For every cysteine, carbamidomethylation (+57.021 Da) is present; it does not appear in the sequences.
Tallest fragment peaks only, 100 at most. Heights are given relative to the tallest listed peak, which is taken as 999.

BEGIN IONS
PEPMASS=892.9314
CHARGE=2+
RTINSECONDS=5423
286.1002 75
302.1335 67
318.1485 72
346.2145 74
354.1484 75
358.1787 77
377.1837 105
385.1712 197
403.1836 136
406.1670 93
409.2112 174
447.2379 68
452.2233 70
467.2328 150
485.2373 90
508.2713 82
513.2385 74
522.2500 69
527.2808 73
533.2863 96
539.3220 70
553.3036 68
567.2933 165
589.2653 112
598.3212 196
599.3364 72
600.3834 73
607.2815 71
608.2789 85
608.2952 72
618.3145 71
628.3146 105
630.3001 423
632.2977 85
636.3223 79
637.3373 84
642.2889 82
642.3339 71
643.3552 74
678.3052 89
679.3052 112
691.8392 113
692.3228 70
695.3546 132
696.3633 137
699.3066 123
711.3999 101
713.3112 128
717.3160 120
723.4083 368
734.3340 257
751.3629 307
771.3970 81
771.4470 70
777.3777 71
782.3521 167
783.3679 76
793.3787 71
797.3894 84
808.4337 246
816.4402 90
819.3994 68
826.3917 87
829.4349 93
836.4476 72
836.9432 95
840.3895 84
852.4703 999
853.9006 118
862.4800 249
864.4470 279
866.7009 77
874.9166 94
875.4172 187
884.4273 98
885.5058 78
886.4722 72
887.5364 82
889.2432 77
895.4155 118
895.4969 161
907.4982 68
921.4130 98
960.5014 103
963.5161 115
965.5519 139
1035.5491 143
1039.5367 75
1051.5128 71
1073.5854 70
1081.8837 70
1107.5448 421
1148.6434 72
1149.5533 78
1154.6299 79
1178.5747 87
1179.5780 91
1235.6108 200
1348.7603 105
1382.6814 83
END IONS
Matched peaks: 409.2112 is y(3), 508.2713 is y(4), 751.3629 is y(6), 864.4470 is y(7), 1107.5448 is y(9), 1178.5747 is y(10), 1235.6108 is y(11), 618.3145 is y(11)^2+, 1382.6814 is y(12), 691.8392 is y(12)^2+, 302.1335 is b(3), 403.1836 is b(4), 607.2815 is b(6), 678.3052 is b(7), 921.4130 is b(9), 734.3340 is y(6)-17, 777.3777 is y(14)-17^2+, 385.1712 is b(4)-18, 589.2653 is b(6)-18, 717.3160 is b(8)-18, 884.4273 is precursor-17^2+, 377.1837 is internal TFGA, 1179.5780 is y(10) 13C
Top hit: VDSTFGAGWLDQVFDK (confidence 99%)
Calculated mass: 1783.8417 Da
Share of listed intensity explained: 27%
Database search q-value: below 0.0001
Precursor neutral mass: 1783.848 Da

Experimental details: Sample species: Adineta vaga. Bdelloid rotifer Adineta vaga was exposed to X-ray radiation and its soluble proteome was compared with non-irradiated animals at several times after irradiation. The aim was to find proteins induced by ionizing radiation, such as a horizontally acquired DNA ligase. Sample details: material: whole animal soluble protein extract. Cleaved with trypsin. Mass spectrometer: timsTOF Pro.